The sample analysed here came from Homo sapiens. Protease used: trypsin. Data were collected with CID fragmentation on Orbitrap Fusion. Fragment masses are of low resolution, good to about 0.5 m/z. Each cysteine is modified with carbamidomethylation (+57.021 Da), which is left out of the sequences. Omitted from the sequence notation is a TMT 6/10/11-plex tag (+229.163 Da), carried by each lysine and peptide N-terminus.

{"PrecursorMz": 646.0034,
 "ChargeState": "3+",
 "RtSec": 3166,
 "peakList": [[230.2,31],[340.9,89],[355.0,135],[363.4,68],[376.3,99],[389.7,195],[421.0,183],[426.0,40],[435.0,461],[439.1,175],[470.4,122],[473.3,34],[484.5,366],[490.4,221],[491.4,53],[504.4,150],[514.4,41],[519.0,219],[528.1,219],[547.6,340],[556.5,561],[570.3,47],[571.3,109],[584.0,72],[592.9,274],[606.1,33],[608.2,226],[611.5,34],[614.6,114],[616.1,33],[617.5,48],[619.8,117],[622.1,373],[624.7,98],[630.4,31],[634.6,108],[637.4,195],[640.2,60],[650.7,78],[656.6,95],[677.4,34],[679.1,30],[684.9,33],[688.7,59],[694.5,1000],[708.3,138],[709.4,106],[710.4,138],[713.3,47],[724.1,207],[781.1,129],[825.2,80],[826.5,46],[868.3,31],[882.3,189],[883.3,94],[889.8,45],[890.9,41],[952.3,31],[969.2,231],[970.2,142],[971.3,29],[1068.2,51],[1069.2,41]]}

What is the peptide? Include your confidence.
1) VGQGHCVSGMGFNK, probability 0.99

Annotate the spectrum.
m/z 376.3: y1
m/z 490.4: y2
m/z 637.4: y3
m/z 694.5: y4
m/z 825.2: y5
m/z 882.3: y6
m/z 614.6: y9++
m/z 514.4: b3
m/z 571.3: b4
m/z 708.3: b5
m/z 355.0: b5++
m/z 868.3: b6
m/z 435.0: b6++
m/z 484.5: b7++
m/z 528.1: b8++
m/z 556.5: b9++
m/z 622.1: b10++
m/z 724.1: b12++
m/z 781.1: b13++
m/z 473.3: y2-NH3
m/z 677.4: y4-NH3
m/z 519.0: b8-H2O++
m/z 640.2: prec-H2O+++
m/z 491.4: y2 isotope
m/z 883.3: y6 isotope

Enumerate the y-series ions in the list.
y1, y2, y3, y4, y5, y6 and y9.

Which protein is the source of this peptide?
Fibrillin-2 (FBN2, P35556), residues 2728 to 2741.

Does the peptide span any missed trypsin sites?
No missed sites.